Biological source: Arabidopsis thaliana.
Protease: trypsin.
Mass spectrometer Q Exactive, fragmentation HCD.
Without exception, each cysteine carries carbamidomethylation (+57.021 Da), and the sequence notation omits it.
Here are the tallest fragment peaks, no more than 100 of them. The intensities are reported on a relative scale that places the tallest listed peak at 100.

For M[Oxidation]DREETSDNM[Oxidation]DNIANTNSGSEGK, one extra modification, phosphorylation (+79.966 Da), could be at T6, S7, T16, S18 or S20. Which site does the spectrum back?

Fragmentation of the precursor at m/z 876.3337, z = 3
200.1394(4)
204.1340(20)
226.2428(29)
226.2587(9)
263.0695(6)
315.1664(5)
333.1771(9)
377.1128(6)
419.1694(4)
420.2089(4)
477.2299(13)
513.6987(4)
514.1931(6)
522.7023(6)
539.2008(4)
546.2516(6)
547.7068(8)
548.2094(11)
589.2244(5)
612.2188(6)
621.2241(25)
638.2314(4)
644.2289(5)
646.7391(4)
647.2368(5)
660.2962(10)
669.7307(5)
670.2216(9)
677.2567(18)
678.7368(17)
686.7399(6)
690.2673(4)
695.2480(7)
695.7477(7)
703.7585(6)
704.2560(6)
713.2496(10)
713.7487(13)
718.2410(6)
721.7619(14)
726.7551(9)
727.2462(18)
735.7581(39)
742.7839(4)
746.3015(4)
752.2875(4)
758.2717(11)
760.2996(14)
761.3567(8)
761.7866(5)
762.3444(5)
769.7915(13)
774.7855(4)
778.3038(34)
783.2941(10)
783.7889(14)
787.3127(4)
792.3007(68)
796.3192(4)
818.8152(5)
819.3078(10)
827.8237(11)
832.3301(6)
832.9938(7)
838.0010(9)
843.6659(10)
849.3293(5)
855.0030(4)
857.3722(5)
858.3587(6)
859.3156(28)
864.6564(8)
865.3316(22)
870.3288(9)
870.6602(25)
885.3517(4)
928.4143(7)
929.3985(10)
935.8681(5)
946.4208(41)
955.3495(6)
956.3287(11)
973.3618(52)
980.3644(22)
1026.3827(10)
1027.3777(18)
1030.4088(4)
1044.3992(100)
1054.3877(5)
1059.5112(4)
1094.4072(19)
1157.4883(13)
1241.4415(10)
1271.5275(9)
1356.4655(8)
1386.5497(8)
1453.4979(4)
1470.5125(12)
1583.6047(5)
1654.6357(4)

The modification is located at S18, i.e. M[Oxidation]DREETSDNM[Oxidation]DNIANTNS[Phospho]GSEGK. Looking at y6 at 644.2289 and y7 at 758.2717, the match is with S18, not with T16. The evidence from y4 at 420.2089 and y5 at 477.2299 fits S18 and not S20. Ion evidence (b13(2+) at 792.3007, y9 at 973.3618 and y10 at 1044.3992) fits S18, not S7.

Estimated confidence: 99%
Explained peaks: y2 (204.1340), y3 (333.1771), y4 (420.2089), y5 (477.2299), y6 (644.2289), y7 (758.2717), y8 (859.3156), y9 (973.3618), y10 (1044.3992), y10(2+) (522.7023), y11 (1157.4883), y12 (1271.5275), y13 (1386.5497), b2 (263.0695), b3 (419.1694), b4 (548.2094), b5 (677.2567), b6 (778.3038), b7 (865.3316), b8 (980.3644), b9 (1094.4072), b9(2+) (547.7068), b10 (1241.4415), b10(2+) (621.2241), b11 (1356.4655), b11(2+) (678.7368), b12 (1470.5125), b12(2+) (735.7581), b13 (1583.6047), b13(2+) (792.3007), b14 (1654.6357), b14(2+) (827.8237), y3-H2O (315.1664), y6-H3PO4 (546.2516), y7-H3PO4 (660.2962), y9-H2O (955.3495), y9-NH3 (956.3287), y10-H3PO4 (946.4208), y10-H2O (1026.3827), y10-NH3 (1027.3777), y10-H2O(2+) (513.6987), y10-NH3(2+) (514.1931), y11-H3PO4 (1059.5112), b6-H2O (760.2996), b9-CH4SO (1030.4088), b10-H2O(2+) (612.2188), b11-H2O(2+) (669.7307), b11-NH3(2+) (670.2216), b12-H2O(2+) (726.7551), b12-NH3(2+) (727.2462), b13-H2O(2+) (783.2941), b13-NH3(2+) (783.7889), b14-H2O(2+) (818.8152), b14-NH3(2+) (819.3078), precursor-CH4SO(3+) (855.0030), precursor-H2O(3+) (870.3288), precursor-NH3(3+) (870.6602), internal-DNM[Oxidation] (377.1128)